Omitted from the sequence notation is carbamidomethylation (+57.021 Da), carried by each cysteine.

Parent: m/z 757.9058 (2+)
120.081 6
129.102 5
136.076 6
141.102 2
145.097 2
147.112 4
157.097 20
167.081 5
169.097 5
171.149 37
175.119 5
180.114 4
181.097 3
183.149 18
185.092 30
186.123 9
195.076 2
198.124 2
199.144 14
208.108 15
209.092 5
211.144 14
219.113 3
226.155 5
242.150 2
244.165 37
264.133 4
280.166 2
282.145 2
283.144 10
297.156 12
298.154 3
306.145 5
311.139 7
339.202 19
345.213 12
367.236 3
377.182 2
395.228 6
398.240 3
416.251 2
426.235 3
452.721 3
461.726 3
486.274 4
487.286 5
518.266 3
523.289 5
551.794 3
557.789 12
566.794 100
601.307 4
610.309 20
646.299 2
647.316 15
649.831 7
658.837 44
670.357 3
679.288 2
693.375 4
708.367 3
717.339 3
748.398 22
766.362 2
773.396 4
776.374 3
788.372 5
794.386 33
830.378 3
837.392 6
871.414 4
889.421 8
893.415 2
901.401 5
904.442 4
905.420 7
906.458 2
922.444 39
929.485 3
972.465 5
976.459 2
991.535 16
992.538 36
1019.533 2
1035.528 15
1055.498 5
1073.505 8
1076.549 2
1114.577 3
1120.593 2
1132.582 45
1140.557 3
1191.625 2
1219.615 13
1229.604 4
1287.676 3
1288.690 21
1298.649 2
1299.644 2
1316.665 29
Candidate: VVPSPLQFCAATPK (0.99)
PTMs: only the fixed ones | Theoretical neutral mass: 1513.7963 Da | Precursor error: +0.5 ppm | Bond coverage: 13 of 13 | Measured neutral mass: 1513.797 Da
Annotated peaks: 147.112 -> y1; 244.165 -> y2; 345.213 -> y3; 416.251 -> y4; 487.286 -> y5; 647.316 -> y6; 794.386 -> y7; 922.444 -> y8; 461.726 -> y8^2+; 1035.528 -> y9; 518.266 -> y9^2+; 1132.582 -> y10; 566.794 -> y10^2+; 1219.615 -> y11; 610.309 -> y11^2+; 1316.665 -> y12; 658.837 -> y12^2+; 708.367 -> y13^2+; 199.144 -> b2; 129.102 -> y1-H2O; 226.155 -> y2-H2O; 398.240 -> y4-H2O; 776.374 -> y7-H2O; 904.442 -> y8-H2O; 905.420 -> y8-NH3; 452.721 -> y8-H2O^2+; 1114.577 -> y10-H2O; 557.789 -> y10-H2O^2+; 601.307 -> y11-H2O^2+; 1298.649 -> y12-H2O; 1299.644 -> y12-NH3; 649.831 -> y12-H2O^2+; 171.149 -> a2; 157.097 -> internal PS-CO; 167.081 -> internal PS-H2O; 183.149 -> internal PL-CO; 185.092 -> internal PS; 211.144 -> internal PL; 242.150 -> internal LQ; 264.133 -> internal PSP-H2O; 282.145 -> internal PSP; 339.202 -> internal PLQ; 395.228 -> internal PSPL; 426.235 -> internal SPLQ; 486.274 -> internal PLQF; 523.289 -> internal PSPLQ; 646.299 -> internal PLQFC; 670.357 -> internal PSPLQF; 717.339 -> internal PLQFCA; 120.081 -> immonium F

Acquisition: The sample: run type: standard. Fragmented by HCD. The sample consists of synthetic peptides.